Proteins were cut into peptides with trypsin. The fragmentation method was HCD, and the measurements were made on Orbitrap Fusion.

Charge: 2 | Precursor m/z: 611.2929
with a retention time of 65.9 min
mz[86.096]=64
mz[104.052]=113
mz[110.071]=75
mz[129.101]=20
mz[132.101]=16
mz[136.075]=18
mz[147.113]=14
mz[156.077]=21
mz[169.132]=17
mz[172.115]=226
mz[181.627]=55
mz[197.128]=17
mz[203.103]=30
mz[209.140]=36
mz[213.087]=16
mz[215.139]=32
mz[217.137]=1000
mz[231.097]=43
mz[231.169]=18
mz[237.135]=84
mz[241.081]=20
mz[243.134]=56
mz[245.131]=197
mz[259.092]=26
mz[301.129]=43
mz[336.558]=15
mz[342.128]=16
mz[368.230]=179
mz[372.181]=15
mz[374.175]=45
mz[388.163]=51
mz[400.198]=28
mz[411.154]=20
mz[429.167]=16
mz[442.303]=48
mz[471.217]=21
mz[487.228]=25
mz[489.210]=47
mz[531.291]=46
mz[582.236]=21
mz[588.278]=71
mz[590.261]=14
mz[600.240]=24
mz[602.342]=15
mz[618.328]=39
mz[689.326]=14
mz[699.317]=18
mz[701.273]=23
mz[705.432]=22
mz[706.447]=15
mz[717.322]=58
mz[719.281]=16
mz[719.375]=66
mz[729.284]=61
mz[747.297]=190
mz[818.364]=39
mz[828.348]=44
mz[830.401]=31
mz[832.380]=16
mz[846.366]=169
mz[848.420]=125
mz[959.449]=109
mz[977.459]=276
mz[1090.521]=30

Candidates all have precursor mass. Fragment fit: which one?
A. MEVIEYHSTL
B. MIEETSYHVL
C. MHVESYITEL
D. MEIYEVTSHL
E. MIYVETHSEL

Which one? B, MIEETSYHVL. Matched b and y ions stand at 2 for A, 11 for B, 2 for C, 4 for D and 4 for E.

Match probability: 0.99
Ion assignments: 132.101 is y1, 231.169 is y2, 368.230 is y3, 531.291 is y4, 618.328 is y5, 719.375 is y6, 848.420 is y7, 977.459 is y8, 1090.521 is y9, 245.131 is b2, 374.175 is b3, 830.401 is y7-H2O, 959.449 is y8-H2O, 217.137 is a2, 203.103 is int. ET-CO, 209.140 is int. HV-CO, 213.087 is int. ET-H2O, 215.139 is int. IE-CO, 231.097 is int. ET, 237.135 is int. HV, 241.081 is int. EE-H2O, 243.134 is int. IE, 259.092 is int. EE, 301.129 is int. YH, 388.163 is int. SYH, 400.198 is int. YHV, 487.228 is int. SYHV, 489.210 is int. TSYH, 86.096 is imm L/I, 104.052 is imm M, 110.071 is imm H, 136.075 is imm Y